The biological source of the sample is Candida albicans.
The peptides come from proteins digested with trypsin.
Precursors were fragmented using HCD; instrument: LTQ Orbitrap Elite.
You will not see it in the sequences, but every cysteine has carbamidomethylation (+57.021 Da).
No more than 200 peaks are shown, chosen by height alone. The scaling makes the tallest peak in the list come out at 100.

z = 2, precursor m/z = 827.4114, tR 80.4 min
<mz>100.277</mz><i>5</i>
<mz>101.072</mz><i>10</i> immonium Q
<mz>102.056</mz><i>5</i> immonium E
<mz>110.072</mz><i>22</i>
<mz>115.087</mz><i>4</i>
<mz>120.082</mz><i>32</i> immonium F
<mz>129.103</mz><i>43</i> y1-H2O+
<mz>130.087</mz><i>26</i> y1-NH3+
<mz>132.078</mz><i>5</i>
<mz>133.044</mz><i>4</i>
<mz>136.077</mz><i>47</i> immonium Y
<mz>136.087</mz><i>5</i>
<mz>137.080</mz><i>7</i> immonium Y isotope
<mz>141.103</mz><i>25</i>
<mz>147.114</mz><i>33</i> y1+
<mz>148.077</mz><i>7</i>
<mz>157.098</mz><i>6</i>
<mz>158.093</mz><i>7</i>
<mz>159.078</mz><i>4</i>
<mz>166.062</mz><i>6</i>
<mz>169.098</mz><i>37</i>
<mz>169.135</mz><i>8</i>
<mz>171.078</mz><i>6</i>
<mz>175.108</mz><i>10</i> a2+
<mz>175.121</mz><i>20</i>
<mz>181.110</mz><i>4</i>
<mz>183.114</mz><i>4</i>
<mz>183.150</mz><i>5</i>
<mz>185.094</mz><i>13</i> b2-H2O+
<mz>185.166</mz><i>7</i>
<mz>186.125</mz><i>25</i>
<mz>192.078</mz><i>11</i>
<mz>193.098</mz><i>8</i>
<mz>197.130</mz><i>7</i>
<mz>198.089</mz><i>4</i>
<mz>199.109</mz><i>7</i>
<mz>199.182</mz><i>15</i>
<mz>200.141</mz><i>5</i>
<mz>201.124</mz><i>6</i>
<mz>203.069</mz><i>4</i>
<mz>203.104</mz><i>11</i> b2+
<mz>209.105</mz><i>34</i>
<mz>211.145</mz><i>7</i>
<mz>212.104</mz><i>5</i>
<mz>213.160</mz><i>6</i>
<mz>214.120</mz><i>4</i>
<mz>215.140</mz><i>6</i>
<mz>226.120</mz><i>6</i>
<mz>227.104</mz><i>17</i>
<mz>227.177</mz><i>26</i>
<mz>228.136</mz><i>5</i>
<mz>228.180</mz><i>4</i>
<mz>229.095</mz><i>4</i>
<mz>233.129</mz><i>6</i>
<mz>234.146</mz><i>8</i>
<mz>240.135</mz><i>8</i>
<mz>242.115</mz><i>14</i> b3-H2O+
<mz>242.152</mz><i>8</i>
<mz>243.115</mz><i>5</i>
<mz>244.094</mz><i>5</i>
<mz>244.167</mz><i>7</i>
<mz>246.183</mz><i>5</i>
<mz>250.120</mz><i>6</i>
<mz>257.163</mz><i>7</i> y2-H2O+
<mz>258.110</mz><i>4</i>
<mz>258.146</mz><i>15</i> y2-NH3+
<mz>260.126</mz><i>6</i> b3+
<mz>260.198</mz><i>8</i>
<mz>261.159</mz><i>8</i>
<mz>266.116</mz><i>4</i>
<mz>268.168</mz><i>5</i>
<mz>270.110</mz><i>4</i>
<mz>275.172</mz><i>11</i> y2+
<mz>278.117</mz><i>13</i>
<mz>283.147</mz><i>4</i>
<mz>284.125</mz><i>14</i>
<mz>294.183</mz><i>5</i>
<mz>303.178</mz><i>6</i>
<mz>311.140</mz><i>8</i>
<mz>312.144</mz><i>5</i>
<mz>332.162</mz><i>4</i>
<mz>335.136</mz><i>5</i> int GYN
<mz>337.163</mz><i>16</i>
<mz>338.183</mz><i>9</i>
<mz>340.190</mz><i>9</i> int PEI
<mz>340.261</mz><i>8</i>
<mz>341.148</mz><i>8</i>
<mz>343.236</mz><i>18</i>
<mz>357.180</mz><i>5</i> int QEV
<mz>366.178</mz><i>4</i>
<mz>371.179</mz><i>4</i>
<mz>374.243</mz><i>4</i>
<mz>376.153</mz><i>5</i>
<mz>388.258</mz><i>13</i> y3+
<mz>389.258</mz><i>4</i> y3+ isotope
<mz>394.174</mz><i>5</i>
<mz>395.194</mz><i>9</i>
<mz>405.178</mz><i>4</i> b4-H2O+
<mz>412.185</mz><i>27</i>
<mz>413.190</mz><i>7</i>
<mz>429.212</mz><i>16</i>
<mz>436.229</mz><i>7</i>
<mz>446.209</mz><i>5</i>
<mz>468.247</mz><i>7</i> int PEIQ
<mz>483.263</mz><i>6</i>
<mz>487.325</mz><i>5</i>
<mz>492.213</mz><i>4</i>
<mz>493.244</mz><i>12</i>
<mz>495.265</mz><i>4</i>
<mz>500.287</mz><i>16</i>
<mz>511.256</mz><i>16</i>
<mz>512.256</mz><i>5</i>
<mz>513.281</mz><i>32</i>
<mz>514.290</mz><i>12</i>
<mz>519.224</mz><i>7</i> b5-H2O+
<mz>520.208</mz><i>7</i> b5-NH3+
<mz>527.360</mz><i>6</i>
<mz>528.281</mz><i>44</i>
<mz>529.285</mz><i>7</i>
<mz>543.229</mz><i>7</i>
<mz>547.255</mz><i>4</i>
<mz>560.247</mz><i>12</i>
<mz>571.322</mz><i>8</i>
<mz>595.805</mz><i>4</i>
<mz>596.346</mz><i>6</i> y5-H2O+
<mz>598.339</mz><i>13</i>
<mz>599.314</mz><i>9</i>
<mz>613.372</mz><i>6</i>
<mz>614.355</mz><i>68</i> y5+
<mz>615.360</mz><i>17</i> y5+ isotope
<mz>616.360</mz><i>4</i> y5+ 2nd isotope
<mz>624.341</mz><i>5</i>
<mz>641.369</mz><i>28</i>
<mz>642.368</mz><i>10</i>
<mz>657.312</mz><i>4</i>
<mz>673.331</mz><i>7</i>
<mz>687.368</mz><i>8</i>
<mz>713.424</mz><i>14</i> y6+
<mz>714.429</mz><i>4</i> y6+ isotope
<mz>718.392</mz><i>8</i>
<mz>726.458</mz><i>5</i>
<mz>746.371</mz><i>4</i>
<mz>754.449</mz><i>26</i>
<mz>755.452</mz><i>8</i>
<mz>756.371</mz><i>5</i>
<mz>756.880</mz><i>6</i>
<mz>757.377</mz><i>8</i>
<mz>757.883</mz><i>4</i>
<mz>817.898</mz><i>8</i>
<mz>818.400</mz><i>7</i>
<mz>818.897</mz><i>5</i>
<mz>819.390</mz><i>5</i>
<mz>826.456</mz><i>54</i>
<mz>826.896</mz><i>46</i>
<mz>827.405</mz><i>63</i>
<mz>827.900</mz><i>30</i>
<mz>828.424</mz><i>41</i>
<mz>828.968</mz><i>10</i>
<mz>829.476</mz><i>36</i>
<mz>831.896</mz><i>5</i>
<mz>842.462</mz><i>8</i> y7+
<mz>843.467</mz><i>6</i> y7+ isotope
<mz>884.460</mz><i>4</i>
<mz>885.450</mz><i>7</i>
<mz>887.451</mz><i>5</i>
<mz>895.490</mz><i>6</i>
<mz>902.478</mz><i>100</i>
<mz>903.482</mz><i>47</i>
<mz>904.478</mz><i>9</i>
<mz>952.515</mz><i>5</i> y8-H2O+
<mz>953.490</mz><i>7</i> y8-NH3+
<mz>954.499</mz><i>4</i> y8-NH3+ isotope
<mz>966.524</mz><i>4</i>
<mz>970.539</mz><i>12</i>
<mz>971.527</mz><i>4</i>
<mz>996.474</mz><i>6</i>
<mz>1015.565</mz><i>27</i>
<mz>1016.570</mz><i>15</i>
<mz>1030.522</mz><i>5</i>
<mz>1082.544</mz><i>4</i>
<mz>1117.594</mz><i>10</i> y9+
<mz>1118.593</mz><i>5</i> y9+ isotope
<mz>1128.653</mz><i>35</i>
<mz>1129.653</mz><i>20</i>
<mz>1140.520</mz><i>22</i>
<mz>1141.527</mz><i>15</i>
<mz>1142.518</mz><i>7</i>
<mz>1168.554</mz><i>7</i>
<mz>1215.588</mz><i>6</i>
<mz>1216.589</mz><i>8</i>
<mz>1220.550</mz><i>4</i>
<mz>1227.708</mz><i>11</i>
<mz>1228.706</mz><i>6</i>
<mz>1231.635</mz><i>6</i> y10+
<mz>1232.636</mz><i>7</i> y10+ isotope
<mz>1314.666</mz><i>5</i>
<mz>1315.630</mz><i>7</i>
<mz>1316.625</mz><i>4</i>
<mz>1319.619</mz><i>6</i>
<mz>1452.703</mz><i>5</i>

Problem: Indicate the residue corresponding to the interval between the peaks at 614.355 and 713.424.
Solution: Peak-to-peak difference 99.069; matches valine (V), residue mass 99.068.

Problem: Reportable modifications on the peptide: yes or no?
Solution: No, nothing to report.

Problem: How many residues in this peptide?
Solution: It has 14 residues.

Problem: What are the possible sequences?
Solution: TTGYNFQEVPEIQK (confidence 0.99)

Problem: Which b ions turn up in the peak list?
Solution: b2 and b3.